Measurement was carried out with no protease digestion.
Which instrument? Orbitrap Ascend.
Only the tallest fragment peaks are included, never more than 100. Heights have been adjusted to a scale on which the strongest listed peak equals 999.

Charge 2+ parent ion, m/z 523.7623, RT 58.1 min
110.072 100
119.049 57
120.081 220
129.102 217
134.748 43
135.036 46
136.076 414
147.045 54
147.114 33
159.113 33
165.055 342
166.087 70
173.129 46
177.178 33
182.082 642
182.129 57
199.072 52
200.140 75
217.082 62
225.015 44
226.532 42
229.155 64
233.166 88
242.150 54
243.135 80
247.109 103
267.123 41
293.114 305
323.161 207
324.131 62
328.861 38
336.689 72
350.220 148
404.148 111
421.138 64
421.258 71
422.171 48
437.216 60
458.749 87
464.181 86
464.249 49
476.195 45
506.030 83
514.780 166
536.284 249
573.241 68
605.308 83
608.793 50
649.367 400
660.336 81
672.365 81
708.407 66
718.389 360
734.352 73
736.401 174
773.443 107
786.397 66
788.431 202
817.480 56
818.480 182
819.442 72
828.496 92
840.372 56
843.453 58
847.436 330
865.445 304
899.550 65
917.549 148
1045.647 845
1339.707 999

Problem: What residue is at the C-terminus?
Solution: Tyrosine, symbol Y.

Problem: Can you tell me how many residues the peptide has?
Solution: Length: 9 residues.

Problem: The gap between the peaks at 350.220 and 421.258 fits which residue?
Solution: Difference 71.038, in line with alanine (A) (residue mass 71.037).

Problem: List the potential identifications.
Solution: {"LVHADLSEY": "99%"}

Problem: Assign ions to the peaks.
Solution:
110.072	H immonium
136.076	Y immonium
182.082	y1
293.114	y2-18
324.131	int HAD
350.220	b3
421.258	b4
437.216	int HADL
536.284	b5
649.367	b6
708.407	a7
718.389	b7-18
736.401	b7
847.436	b8-18
865.445	b8